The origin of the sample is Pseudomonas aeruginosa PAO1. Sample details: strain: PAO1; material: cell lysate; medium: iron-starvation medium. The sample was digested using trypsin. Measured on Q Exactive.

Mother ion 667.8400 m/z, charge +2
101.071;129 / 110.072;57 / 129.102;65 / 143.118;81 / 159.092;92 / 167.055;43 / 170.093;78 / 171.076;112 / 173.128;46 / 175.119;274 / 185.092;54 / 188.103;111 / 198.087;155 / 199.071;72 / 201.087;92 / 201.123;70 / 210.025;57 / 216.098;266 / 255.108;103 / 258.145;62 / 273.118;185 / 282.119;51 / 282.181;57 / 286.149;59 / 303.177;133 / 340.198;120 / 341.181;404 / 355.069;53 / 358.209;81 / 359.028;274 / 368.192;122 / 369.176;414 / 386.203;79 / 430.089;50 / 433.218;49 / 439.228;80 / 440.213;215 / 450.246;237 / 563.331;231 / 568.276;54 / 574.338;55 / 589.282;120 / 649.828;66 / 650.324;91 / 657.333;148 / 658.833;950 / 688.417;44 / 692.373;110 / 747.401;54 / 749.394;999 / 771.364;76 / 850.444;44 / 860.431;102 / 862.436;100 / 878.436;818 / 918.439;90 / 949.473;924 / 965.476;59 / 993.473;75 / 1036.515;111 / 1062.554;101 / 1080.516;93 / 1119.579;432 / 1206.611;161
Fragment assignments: a1+ = 101.07; y1+ = 175.12; a2+ = 188.10; b2-H2O+ = 198.09; b2-NH3+ = 199.07; int AE = 201.09; b2+ = 216.10; b3-H2O+ = 255.11; int SGL = 258.15; b3+ = 273.12; y2-NH3+ = 286.15; y2+ = 303.18; a4+ = 358.21; b4-H2O+ = 368.19; b4-NH3+ = 369.18; b4+ = 386.20; y3-NH3+ = 433.22; b5-H2O+ = 439.23; b5-NH3+ = 440.21; y3+ = 450.25; y4+ = 563.33; b6-H2O+ = 568.28; p-H2O++ = 658.83; y5+ = 692.37; y6+ = 749.39; y7-H2O+ = 860.43; y7+ = 878.44; y8+ = 949.47; y9+ = 1062.55; y10+ = 1119.58; y11+ = 1206.61
Call: QSGLAEGEIFQR (99%)
Modified residues: none
Monoisotopic mass: 1333.6626 Da
Precursor error: +2.1 ppm
Cleavages seen: 11 of 11
Protein match: Outer membrane protein assembly factor BamA (opr86, Q9HXY4)
Protein positions: 115-126
Precursor neutral mass: 1333.665 Da